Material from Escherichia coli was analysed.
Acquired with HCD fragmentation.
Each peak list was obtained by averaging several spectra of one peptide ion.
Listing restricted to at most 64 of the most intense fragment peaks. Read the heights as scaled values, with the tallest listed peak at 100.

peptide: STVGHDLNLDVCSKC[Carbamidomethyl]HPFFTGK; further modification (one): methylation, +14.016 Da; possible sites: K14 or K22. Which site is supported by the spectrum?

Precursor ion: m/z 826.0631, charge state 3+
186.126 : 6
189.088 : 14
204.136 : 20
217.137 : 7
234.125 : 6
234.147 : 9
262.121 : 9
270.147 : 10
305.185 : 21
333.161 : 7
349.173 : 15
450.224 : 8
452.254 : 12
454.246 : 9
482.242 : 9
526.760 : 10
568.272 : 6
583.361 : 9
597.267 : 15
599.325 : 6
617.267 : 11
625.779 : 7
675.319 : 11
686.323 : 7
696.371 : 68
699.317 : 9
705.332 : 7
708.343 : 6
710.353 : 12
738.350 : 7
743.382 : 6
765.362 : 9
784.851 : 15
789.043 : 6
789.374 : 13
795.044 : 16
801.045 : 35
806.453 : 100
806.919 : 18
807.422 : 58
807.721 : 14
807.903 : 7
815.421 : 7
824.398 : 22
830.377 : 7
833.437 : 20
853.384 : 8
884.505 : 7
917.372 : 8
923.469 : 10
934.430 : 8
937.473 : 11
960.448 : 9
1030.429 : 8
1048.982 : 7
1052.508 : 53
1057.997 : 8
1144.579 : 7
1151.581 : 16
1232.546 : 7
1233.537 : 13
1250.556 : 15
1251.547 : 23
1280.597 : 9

Modification site K14, peptide STVGHDLNLDVCSK[Methyl]C[Carbamidomethyl]HPFFTGK. When tested against y2 at 204.136, y3 at 305.185 and y6 at 696.371, the placement at K14 holds and the placement at K22 does not.

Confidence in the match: 0.99
Fragment assignments: {"y2": 204.136, "y3": 305.185, "y4": 452.254, "y5": 599.325, "y6": 696.371, "y7": 833.437, "b2": 189.088, "b5": 482.242, "b6": 597.267, "b7": 710.353, "b8": 824.398, "b9": 937.473, "b10": 1052.508, "b10++": 526.760, "b11": 1151.581, "y2-H2O": 186.126, "y7-H2O": 815.421, "y18-NH3++": 1057.997, "b3-H2O": 270.147, "a5": 454.246, "internal CSK[Methyl]": 333.161}